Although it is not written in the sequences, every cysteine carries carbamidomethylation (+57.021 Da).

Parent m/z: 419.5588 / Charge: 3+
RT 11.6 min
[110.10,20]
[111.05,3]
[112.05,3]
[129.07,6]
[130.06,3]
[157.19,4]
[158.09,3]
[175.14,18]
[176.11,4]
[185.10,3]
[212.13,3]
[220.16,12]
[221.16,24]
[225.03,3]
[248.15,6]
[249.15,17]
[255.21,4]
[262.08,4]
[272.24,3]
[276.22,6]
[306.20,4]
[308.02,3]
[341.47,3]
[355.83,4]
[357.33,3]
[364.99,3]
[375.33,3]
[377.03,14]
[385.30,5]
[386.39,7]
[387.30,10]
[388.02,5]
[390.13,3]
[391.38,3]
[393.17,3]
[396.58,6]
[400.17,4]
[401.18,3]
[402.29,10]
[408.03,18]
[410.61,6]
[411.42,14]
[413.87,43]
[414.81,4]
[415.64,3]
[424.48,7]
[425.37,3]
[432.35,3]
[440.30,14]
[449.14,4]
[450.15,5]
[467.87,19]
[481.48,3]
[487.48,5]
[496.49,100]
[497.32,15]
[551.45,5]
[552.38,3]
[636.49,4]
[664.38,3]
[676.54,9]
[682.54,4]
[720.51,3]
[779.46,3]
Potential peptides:
#1 QHGSGPPRPAPR, 99%
Mods: none; Chemical formula: C53H85N21O15; Protein's organism: Toxoplasma gondii; Observed mass: 1255.655 Da
Fragment annotation: 175.14: y1, 272.24: y2, 440.30: y4, 467.87: y9^2, 496.49: y10^2, 377.03: y11^3, 248.15: b2-18, 249.15: b2-17, 413.87: precursor-18^3, 110.10: immonium H

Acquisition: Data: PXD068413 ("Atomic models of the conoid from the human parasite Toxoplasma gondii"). The biological source of the sample is Toxoplasma gondii. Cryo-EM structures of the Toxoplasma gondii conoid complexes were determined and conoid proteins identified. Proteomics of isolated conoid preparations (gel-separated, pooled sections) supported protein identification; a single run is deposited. Enzyme used for proteolysis: trypsin. The experiment used Orbitrap Eclipse as its mass spectrometer. Expect fragment mass errors of up to 0.5 m/z.